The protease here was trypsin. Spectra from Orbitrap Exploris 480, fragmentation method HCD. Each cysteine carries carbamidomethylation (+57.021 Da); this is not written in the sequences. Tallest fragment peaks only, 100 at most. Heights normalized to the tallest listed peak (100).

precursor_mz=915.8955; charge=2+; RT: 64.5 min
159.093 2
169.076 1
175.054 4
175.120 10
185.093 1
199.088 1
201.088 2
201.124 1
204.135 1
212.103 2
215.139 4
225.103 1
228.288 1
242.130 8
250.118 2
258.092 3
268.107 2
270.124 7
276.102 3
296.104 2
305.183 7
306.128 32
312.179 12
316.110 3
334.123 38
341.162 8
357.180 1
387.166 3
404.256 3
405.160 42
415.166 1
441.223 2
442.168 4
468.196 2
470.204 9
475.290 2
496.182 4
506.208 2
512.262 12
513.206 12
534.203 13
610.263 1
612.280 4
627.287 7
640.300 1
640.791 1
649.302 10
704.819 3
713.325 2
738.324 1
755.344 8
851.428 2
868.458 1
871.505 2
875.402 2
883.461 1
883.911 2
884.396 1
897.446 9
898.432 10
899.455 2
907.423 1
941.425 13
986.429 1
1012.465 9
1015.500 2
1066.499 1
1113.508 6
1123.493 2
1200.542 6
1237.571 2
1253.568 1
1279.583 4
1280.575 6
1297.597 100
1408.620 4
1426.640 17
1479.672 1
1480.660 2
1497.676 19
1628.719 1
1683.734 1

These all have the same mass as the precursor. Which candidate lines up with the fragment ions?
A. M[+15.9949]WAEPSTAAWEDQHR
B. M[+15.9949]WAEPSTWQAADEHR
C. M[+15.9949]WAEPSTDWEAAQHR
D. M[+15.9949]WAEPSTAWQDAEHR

D fits best. Ion types: b and y; matched: 14 for A, 15 for B, 14 for C and 17 for D.

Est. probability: 0.99
Fragment annotation: y11 1297.597, b3 405.160, b2 334.123, a2 306.128, y13 1497.676, y12 1426.640, b4 534.203, y7 941.425, y4 512.262, y2 312.179, y1 175.120, y11^2+ 649.302, y8 1012.465, b4-CH4SO 470.204, b3-CH4SO 341.162, y6 755.344, b2-CH4SO 270.124, y5 627.287, y10 1200.542, y11-NH3 1280.575, y9 1113.508, y11-H2O 1279.583, y12-H2O 1408.620, WAE internal 387.166, b2-H2O 316.110, y12-H2O^2+ 704.819, y3 441.223, imm W 159.093, y13-NH3 1480.660, AE internal 201.088, a4 506.208, PSTA internal 357.180, y11-H2O^2+ 640.300, y5-NH3 610.263, y6-NH3 738.324, y11-NH3^2+ 640.791, PS internal 185.093, y13-H2O 1479.672